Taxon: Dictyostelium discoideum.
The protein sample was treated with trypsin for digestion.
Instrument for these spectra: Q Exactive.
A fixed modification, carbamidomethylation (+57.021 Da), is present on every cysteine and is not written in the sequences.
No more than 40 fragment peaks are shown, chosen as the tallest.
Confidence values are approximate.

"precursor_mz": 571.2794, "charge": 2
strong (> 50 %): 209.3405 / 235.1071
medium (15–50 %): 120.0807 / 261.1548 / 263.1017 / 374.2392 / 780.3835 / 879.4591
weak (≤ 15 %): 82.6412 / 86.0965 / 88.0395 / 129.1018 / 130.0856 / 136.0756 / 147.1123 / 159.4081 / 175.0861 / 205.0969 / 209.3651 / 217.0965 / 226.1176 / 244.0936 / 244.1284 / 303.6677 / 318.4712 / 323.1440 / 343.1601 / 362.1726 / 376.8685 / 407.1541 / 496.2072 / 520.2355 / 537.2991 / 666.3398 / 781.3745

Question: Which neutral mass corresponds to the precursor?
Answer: The expression (m/z − 1.00728) × 2 evaluates to 1140.544 Da.

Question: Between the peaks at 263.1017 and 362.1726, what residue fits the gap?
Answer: It works out to 99.0709, which fits valine (V) (residue mass 99.0684).

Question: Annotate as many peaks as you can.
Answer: 147.1123 is y1 +K, 261.1548 is y2 +N, 374.2392 is y3 +L, 537.2991 is y4 +Y, 666.3398 is y5 +E, 780.3835 is y6 +N, 879.4591 is y7 +V, 263.1017 is b2 +DF, 362.1726 is b3 +V, 129.1018 is y1-H2O, 130.0856 is y1-NH3, 244.1284 is y2-NH3, 88.0395 is a1, 235.1071 is a2, 244.0936 is internal NE, 343.1601 is internal VNE, 407.1541 is internal NEY, 520.2355 is internal NEYL, 86.0965 is imm L/I, 120.0807 is imm F, 136.0756 is imm Y

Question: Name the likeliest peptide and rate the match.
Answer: DFVNEYLNK, near certain, 99%

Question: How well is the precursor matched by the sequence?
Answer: The calculated m/z comes out at 571.2798, for an error of -0.8 ppm.

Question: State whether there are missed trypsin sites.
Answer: None present.